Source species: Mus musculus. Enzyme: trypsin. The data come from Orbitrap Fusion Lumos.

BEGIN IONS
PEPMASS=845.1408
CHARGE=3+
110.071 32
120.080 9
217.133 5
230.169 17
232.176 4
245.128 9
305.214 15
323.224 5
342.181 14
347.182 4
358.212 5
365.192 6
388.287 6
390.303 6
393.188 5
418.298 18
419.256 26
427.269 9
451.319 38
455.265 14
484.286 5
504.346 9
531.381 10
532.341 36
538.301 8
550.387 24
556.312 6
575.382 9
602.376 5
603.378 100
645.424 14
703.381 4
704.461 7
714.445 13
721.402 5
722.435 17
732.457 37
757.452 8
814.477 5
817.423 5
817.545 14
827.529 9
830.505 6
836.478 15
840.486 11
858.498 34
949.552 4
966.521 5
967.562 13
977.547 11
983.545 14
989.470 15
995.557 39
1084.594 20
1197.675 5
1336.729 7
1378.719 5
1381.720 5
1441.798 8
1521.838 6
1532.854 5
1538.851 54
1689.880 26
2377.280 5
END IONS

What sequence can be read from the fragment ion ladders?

Precursor m/z = 845.1408, charge = 3+, neutral mass = 2532.401 Da.

Series: y; read from: C-terminus; start: water plus a proton (19.018):
y1 451.319: +432.301 = K(+304.21)
y2 550.387: +99.068 = V
y4 722.435: +172.048 = maybe D + G; order not shown
y5 836.478: +114.043 = N
y6 983.545: +147.067 = F
y7 1084.594: +101.049 = T
y8 1197.675: +113.081 = L/I
y10 1441.798: +244.123 = maybe F + P, or L/I + M; order not shown
y11 1538.851: +97.053 = P
Going from the last y ion to the whole peptide (MH+): 994.56 = residues not identified by this step

b series from the N-terminal end, starting value H+ (1.007):
b1 419.256: +418.249 = N with the terminal +304.21
b2 532.341: +113.085 = L/I
b3 603.378: +71.037 = A
b5 757.452: +154.074 = maybe G + P; order not shown
b6 858.498: +101.046 = T
b7 995.557: +137.059 = H
b? 1336.729: +341.172 = residues not identified by this step

Partial sequence: (tmtpro)-NLA[gap 154.074]THP[gap 244.123]LTFN[gap 172.048]VK(tmtpro). I and L are not distinguished.

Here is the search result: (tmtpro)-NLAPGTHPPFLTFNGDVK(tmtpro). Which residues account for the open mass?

- PG: calculated 154.074, observed 154.074
- PF: calculated 244.121, observed 244.123
- GD: calculated 172.048, observed 172.048
Total: 2532.399 Da calculated, 2532.401 Da from the precursor.

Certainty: 0.99
Fragment annotation:
451.319: y1+
550.387: y2+
722.435: y4+
836.478: y5+
983.545: y6+
1084.594: y7+
1197.675: y8+
1441.798: y10+
721.402: y10++
1538.851: y11+
419.256: b1+
532.341: b2+
603.378: b3+
757.452: b5+
858.498: b6+
995.557: b7+
1336.729: b10+
966.521: y6-NH3+
840.486: b6-H2O+
977.547: b7-H2O+
1532.854: b12-H2O+
504.346: a2+
575.382: a3+
830.505: a6+
967.562: a7+
217.133: int. PF-CO
245.128: int. PF
342.181: int. PPF
358.212: int. PFL
393.188: int. PGTH
455.265: int. PPFL
556.312: int. PPFLT
703.381: int. PPFLTF
110.071: imm H
120.080: imm F
305.214: cleaved tag